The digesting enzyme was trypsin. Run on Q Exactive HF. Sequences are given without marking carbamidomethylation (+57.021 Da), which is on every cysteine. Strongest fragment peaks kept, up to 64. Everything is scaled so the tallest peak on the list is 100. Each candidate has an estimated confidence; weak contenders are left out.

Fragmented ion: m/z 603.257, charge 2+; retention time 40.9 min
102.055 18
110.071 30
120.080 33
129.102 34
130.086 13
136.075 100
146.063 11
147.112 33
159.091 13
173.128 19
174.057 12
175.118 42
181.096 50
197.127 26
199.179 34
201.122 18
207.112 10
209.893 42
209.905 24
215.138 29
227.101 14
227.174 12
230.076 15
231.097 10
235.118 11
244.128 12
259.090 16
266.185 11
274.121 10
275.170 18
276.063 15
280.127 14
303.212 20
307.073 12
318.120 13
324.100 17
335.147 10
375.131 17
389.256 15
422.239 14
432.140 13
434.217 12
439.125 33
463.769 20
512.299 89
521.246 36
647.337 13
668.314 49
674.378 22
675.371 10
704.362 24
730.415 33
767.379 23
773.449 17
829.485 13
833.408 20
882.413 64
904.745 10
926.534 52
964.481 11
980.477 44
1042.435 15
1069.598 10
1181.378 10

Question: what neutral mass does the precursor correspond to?
It is 1204.499 Da, since (m/z − 1.00728) × 2 gives that value.

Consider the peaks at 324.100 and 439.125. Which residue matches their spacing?
Observed difference: 115.025. Matching residue: aspartate (D). Residue mass: 115.027.

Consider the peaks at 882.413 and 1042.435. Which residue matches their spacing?
The step is 160.022; cysteine (C) with carbamidomethylation has residue mass 160.031 and matches it.

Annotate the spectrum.
120.080 [immonium F], 136.075 [immonium Y], 175.118 [y1], 318.120 [y2-NH3], 324.100 [b2], 335.147 [y2], 375.131 [CDV internal], 434.217 [y3], 439.125 [b3], 521.246 [y4], 668.314 [y5], 767.379 [y6], 882.413 [y7], 1042.435 [y8]

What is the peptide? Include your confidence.
YCDVFSVCR (prob. 0.99)

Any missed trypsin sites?
Zero missed sites.